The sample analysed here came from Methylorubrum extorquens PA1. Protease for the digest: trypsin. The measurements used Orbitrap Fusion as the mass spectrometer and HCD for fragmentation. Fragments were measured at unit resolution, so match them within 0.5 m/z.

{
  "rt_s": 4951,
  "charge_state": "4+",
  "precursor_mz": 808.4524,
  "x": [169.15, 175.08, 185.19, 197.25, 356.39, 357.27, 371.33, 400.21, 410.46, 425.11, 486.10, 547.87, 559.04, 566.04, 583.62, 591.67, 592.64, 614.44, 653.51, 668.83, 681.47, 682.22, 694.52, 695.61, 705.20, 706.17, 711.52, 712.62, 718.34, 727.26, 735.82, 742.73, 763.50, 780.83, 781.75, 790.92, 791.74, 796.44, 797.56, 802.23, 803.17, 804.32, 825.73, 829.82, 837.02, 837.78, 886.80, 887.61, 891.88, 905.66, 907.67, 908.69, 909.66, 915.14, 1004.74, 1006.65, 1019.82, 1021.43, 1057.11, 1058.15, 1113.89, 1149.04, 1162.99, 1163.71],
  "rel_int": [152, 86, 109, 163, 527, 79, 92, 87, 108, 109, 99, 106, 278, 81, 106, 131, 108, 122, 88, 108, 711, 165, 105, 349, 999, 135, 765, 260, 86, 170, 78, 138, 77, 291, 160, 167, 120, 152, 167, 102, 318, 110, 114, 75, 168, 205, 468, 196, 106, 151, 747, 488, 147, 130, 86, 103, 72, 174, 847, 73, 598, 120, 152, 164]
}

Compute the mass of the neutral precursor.
Subtract 1.00728 from the m/z and multiply the result by 4: 3229.780 Da.

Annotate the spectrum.
175.08 y1, 356.39 b6^2+ or y7^2+, 425.11 b7^2+, 547.87 b9^2+, 583.62 b10^2+, 591.67 b16^3+, 614.44 y6 or b5, 653.51 y13^2+, 681.47 b19^3+, 694.52 y7-17 or b6-17, 711.52 y7, 712.62 y7 iso1, 742.73 b21^3+, 886.80 b16^2+, 907.67 y9, 908.69 y9 iso1, 915.14 b17^2+, 1006.65 y10, 1021.43 b19^2+, 1162.99 b22^2+

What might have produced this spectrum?
RAEEQPHFVAAVSHLVGPDALVPVPGGVLIR
Confidence in the match: very high
Next best: none

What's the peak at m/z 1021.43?
m/z 1021.43, ion b19^2+, the first 19 residues (RAEEQPHFVAAVSHLVGPD), charge 2+.

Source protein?
GlcG protein (BK022_14745, A0A1S1P455), residues 76 to 106 (shared; other genes: 2).

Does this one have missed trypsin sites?
1, namely after R1.